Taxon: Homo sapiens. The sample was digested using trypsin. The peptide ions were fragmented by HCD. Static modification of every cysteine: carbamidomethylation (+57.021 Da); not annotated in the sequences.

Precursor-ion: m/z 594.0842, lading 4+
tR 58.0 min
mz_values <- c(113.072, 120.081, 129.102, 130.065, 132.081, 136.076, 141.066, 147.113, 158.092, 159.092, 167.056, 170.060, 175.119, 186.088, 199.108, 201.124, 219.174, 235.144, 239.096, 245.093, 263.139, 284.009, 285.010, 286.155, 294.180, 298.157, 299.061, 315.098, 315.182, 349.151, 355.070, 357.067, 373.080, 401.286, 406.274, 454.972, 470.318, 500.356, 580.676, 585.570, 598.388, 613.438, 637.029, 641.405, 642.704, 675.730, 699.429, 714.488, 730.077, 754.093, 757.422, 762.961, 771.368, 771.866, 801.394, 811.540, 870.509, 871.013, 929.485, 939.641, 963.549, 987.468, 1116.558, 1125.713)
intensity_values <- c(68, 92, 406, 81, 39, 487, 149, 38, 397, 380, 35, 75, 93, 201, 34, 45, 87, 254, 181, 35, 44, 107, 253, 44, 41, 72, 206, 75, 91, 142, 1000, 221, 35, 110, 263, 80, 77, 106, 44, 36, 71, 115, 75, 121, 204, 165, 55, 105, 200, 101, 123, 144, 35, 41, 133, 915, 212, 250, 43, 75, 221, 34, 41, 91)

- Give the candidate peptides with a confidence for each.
  NAYVWSQKDGVWKPTLVILR 99%

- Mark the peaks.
  y7 (811.540), immonium Y (136.076), a2 (158.092), immonium W (159.092), y7(2+) (406.274), int. YV-CO (235.144), y15(2+) 13C (871.013), y16(2+) (963.549), y15(2+) (870.509), y16(3+) (642.704), b2 (186.088), y18(3+) (730.077), y17(3+) (675.730), y13(2+) (762.961), b3 (349.151), y11(2+) (641.405), y5 (613.438), y3 (401.286), y4 (500.356), y6 (714.488), y1 (175.119), y9 (1125.713), int. WK (315.182), y8(2+) (470.318), y8 (939.641), int. YV (263.139), int. VW (286.155), y15(3+) (580.676), int. PT (199.108)